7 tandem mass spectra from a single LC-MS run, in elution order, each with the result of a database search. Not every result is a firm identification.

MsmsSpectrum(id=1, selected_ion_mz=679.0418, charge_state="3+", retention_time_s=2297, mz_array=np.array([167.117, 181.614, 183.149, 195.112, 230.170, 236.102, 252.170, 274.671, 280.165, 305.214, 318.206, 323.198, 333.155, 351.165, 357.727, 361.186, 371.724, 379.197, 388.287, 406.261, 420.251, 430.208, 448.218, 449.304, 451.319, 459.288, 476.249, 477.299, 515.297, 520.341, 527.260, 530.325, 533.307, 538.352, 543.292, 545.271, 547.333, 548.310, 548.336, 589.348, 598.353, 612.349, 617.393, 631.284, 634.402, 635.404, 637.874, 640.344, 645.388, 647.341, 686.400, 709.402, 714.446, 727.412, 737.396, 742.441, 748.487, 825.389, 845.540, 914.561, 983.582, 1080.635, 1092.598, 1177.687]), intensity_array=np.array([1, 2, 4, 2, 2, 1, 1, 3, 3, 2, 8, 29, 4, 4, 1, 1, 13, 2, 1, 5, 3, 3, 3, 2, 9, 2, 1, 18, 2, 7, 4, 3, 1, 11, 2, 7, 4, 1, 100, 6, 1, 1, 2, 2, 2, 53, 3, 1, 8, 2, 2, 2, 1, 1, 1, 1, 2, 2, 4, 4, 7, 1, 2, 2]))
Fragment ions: b3 548.336, y3 635.404, b2 477.299, y2 538.352, y1 451.319, y3++ 318.206, b4 645.388, a3 520.341, b1 406.261, y5 845.540, y6-H3PO4 914.561, b3-H2O 530.325, PPPS internal 379.197, intact tag 305.214, a2 449.304, b2-H2O 459.288, y3-H2O 617.393, PP internal 195.112, y4 748.487, y9++ 647.341, b9-H3PO4 1092.598, y9-H3PO4++ 598.353, PPPPS internal 476.249, a5 714.446, b5 742.441, PP-CO internal 167.117
Proposed sequence: (+304.21)-TAAPPPPSS(+79.97)PLPSK(+304.21)
Confidence in the match: 85%
Other candidates: (+304.21)-TAAPPPPS(+79.97)SPLPSK(+304.21) 15%
Monoisotopic mass: 2034.1048 Da | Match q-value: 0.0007 | Protein: Ubiquitin-associated protein 2-like (UBAP2L, Q14157) | Stretches of unproven order: P6-S9

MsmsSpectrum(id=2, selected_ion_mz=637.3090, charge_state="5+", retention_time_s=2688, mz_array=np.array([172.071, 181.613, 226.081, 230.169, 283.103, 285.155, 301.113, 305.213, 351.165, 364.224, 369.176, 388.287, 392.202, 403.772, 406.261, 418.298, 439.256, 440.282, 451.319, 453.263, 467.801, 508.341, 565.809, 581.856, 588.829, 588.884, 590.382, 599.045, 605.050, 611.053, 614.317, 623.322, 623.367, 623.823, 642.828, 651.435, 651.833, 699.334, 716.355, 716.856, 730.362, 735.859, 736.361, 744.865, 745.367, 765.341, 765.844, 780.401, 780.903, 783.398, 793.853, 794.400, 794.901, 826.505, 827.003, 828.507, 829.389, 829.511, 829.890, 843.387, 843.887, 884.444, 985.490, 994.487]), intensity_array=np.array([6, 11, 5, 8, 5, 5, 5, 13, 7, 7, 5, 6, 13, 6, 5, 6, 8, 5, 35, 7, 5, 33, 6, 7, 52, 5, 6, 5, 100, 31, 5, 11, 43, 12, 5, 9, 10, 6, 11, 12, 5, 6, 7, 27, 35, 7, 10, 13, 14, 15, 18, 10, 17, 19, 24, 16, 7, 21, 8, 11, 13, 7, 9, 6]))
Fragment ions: y3 623.367, b12-H3PO4++ 13C 745.367, y1 451.319, y2 508.341, b12-H3PO4++ 744.865, b12++ 793.853, b13-H3PO4++ 13C 794.901, y4 783.398, intact tag 305.213, y4++ 392.202, b13++ 13C 843.887, b9-H3PO4++ 13C 623.823, b11-H3PO4++ 13C 716.856, b11-H3PO4++ 716.355, b9-H3PO4++ 623.322, b13++ 843.387, b13-H3PO4++ 794.400, b11++ 13C 765.844, b10-H3PO4++ 651.833, y6 985.490, b5++ 439.256, y5 884.444, b11++ 765.341, b1 418.298, b8-H3PO4++ 565.809, ENG-H2O internal 283.103, ENG internal 301.113, NGI internal 285.155
Proposed sequence: (+304.21)-LSSERPS(+79.97)SDGEGVVENGITTC(+57.02)N(+0.98)GK(+304.21)
Confidence in the match: 90%
Monoisotopic mass: 3181.5095 Da | Protein: Actin filament-associated protein 1 (AFAP1, Q8N556) | Stretches of unproven order: S2-R5, P6-E11, V14-I18

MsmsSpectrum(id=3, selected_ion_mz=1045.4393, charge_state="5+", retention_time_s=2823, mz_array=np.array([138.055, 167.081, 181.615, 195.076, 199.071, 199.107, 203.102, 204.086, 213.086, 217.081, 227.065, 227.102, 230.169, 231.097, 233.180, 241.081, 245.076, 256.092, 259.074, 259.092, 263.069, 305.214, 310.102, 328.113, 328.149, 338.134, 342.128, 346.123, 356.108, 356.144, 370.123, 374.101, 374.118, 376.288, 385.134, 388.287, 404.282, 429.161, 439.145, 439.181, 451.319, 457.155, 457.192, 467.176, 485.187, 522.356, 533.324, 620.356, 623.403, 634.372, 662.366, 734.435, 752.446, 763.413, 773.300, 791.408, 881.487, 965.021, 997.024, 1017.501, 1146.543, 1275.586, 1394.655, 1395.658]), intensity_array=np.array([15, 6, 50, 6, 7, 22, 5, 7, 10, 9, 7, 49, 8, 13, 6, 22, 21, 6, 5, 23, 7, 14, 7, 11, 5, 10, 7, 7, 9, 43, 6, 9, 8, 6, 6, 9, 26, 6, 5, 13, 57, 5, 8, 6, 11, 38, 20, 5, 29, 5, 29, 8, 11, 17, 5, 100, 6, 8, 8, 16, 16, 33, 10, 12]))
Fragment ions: -
Proposed sequence: no peptide assigned

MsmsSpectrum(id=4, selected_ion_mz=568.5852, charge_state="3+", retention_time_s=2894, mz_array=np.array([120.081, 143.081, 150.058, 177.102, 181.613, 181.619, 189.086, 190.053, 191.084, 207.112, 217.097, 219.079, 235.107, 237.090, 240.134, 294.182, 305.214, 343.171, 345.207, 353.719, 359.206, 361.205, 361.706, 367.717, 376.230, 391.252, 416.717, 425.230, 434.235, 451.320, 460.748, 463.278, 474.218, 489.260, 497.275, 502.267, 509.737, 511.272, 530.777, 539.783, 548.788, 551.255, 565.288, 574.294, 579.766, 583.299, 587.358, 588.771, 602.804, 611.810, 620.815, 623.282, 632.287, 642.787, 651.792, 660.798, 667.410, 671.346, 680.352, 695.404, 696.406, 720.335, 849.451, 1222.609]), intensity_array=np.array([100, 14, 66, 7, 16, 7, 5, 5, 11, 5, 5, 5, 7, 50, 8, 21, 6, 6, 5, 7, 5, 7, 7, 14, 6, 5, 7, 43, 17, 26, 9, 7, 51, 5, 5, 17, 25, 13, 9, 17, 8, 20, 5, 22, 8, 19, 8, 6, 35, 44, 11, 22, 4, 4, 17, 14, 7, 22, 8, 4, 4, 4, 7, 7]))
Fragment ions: immonium F 120.081, y1 150.058, b5++ 474.218, y2 237.090, b10-H3PO4++ 611.810, b5-H3PO4++ 425.230, b6++ 509.737, b9-H2O++ 623.282, b3-H3PO4++ 294.182, b7-H2O++ 551.255, b9-H3PO4++ 583.299, b8-H3PO4++ 539.783, b10-H2O++ 651.792, b4-H3PO4++ 367.717, b10++ 660.798, b7-H3PO4++ 511.272, b6-H3PO4++ 460.748, b8-H2O++ 579.766, b3-H3PO4 587.358, FS internal 235.107, b5-H3PO4 849.451, b10-H3PO4 1222.609, intact tag 305.214, b3++ 343.171, b8++ 588.771, y2-H2O 219.079, FS-H2O internal 217.097, FS-CO internal 207.112, b9++ 632.287
Proposed sequence: (+304.21)-RGS(+79.97)FDATGSGFSM
Confidence in the match: 99%
Monoisotopic mass: 1702.7347 Da | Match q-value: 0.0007 | Protein: Plectin (PLEC, Q15149) | Stretches of unproven order: R1-S3, F4-D5, T7-G8

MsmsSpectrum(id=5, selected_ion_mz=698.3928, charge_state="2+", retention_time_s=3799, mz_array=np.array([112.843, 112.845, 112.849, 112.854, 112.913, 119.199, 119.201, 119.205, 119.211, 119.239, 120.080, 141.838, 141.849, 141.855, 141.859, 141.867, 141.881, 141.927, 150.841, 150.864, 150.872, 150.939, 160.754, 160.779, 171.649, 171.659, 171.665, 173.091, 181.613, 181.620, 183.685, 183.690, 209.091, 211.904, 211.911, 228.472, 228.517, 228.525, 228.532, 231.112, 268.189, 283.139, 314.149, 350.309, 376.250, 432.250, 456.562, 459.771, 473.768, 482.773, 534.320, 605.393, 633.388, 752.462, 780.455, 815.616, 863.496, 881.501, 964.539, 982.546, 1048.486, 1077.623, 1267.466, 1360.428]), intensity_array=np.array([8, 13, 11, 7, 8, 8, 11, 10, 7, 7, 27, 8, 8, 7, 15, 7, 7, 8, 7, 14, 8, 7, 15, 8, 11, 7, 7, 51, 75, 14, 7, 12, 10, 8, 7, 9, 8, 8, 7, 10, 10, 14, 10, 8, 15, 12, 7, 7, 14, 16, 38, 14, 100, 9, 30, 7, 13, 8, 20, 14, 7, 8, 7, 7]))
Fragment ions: b4 633.388, y2 173.091, b3 534.320, b5 780.455, immonium F 120.080, b7-H2O 964.539, b1 376.250, b7 982.546, y3-H2O 283.139, a4 605.393, b6-H2O 863.496, a5 752.462, b6 881.501, b8-H2O 1077.623
Proposed sequence: (+304.21)-ATGVFTTLQPG
Confidence in the match: 99%
Monoisotopic mass: 1394.7730 Da | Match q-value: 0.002 | Protein: Fibronectin (FN1, P02751) | Stretches of unproven order: T2-G3, L8-Q9, P10-G11

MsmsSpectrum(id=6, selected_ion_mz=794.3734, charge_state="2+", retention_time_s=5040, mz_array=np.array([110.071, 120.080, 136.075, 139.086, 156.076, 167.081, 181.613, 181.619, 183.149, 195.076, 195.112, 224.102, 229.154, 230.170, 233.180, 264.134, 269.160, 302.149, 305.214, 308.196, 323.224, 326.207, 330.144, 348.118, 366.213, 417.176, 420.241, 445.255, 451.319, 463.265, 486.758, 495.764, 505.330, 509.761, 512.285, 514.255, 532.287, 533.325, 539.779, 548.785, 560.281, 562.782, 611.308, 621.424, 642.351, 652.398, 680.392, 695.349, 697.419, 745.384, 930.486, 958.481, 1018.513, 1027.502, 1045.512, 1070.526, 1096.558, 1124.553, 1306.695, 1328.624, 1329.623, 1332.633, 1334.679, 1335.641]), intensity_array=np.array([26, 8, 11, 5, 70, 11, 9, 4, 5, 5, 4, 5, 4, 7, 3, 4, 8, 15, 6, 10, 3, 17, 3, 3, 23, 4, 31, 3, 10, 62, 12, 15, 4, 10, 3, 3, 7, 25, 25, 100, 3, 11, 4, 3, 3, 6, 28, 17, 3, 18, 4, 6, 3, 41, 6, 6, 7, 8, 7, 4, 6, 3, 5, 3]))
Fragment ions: y1 156.076, y4 463.265, b6-H3PO4 1027.502, b1 420.241, b3 680.392, immonium H 110.071, b2 533.325, y3 366.213, precursor-H3PO4++ 745.384, y6-H3PO4 695.349, immonium Y 136.075, PPL internal 308.196, immonium F 120.080, b7-H3PO4 1124.553, y2 269.160, y5-H3PO4 532.287, y9-H3PO4 1070.526, intact tag 305.214, b5 958.481, a3 652.398, PP internal 195.112, a2 505.330, a5 930.486, y4-H2O 445.255
Proposed sequence: (+304.21)-DLFDYS(+79.97)PPLH
Confidence in the match: 99%
Monoisotopic mass: 1586.7343 Da | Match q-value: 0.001 | Protein: Bcl-2-associated transcription factor 1 (BCLAF1, Q9NYF8) | Stretches of unproven order: D4-Y5

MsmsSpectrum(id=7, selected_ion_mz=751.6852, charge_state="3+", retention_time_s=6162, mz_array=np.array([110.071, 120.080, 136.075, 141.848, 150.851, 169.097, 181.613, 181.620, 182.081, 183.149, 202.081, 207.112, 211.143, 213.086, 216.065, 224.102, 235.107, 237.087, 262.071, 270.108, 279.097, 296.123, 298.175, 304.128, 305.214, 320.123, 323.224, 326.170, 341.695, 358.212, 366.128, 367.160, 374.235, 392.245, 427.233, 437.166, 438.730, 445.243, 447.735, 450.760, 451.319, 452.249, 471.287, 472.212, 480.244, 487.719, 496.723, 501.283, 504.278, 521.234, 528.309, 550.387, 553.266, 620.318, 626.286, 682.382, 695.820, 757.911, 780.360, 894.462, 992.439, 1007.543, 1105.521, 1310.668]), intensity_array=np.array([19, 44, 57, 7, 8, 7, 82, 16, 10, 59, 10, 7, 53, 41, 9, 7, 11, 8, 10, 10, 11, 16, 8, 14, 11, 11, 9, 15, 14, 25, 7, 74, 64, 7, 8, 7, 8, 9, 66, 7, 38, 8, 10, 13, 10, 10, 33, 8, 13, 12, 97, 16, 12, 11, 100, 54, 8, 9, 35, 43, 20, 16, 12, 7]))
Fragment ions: b3 626.286, b3-H3PO4 528.309, PGPD internal 367.160, immonium Y 136.075, b5-H3PO4 682.382, immonium F 120.080, b7-H3PO4 894.462, b5 780.360, PIF internal 358.212, b7 992.439, b8-H3PO4 1007.543, y2 296.123, PDL internal 326.170, b1 472.212, b8 1105.521, PGPGPD internal 521.234, y2-NH3 279.097, intact tag 305.214, PGPDL internal 480.244, y1 182.081, b2-H3PO4 471.287, GPD internal 270.108, PIFS internal 445.243, y3-NH3 366.128
Proposed sequence: (+304.21)-S(+79.97)PGPGPDLYSAPIFSSNY
Confidence in the match: 90%
Monoisotopic mass: 2252.0363 Da | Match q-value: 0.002 | Protein: Zinc finger protein GLIS3 (GLIS3, Q8NEA6) | Stretches of unproven order: P2-G3, P4-G5, P6-D7, Y9-S16

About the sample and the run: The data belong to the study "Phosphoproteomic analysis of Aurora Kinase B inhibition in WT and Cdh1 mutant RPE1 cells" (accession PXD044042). Origin (species): Homo sapiens. For digestion, trypsin was used. Note that the data were acquired on Orbitrap Eclipse with HCD fragmentation.